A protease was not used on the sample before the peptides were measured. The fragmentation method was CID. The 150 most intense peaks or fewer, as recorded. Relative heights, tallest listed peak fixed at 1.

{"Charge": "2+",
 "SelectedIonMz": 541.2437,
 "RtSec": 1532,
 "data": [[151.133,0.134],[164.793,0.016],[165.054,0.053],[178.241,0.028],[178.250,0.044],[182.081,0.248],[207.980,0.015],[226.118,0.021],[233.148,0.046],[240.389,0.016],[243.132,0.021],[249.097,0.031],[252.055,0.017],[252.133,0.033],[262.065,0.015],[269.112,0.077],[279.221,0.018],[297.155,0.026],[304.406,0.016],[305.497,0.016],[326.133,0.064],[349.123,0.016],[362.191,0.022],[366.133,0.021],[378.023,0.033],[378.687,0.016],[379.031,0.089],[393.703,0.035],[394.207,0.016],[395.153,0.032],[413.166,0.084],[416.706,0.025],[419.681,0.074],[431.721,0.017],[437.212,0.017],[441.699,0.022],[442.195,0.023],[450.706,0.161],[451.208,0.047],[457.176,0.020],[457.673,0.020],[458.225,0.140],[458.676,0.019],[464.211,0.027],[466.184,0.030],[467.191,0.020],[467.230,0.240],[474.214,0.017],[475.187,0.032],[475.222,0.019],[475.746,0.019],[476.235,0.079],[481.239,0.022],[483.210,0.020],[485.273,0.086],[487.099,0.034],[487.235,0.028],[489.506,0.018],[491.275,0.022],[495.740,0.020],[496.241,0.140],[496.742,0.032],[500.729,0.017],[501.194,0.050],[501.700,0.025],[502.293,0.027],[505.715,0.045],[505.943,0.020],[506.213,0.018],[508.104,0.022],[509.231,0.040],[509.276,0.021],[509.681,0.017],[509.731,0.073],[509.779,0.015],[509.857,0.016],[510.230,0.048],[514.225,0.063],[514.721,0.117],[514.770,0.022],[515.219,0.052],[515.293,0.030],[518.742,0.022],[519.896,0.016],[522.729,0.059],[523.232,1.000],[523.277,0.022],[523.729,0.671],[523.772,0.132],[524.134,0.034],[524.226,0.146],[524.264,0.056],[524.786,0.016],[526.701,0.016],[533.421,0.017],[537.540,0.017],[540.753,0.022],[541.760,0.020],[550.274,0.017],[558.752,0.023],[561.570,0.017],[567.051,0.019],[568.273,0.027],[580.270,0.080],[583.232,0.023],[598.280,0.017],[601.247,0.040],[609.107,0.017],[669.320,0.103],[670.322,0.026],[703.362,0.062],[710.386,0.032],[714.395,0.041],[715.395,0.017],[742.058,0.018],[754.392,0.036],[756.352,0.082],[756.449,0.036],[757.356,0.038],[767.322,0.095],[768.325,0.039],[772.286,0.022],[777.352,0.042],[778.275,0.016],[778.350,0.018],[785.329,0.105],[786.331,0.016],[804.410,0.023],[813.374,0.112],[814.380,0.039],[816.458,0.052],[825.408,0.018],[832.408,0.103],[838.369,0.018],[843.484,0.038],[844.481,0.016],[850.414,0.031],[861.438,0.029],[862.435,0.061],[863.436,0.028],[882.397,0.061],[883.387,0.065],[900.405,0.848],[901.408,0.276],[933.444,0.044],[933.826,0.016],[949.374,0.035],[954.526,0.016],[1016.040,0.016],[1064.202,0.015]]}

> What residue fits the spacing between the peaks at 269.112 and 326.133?
Spacing 57.021 -> glycine (G), residue mass 57.021.

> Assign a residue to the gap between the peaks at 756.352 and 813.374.
Observed 57.022, residue mass 57.021, matched to glycine (G).

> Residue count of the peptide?
Number of residues: 11.

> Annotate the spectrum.
900.41 = b10, 901.41 = b10 M+1, 182.08 = y1, 813.37 = b9, 785.33 = y8, 669.32 = b7, 767.32 = y8-H2O, 413.17 = y4, 756.35 = b8, 269.11 = y2, 883.39 = b10-NH3, 326.13 = y3, 882.40 = b10-H2O, 601.25 = y6, 768.33 = y8-H2O M+1, 814.38 = b9 M+1, 757.36 = b8 M+1, 395.15 = y4-H2O, 464.21 = b5-NH3, 568.27 = b6, 670.32 = b7 M+1, 297.16 = b3, 583.23 = y6-H2O, 481.24 = b5, 226.12 = b2, 786.33 = y8 M+1

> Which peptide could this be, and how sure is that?
QPAPSSTSGSY, 0.99

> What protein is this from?
RNA-binding protein FUS (FUS, P35637), residues 103 to 113.

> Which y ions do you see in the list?
y1, y2, y3, y4, y6 and y8.

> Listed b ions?
b2, b3, b5, b6, b7, b8, b9 and b10.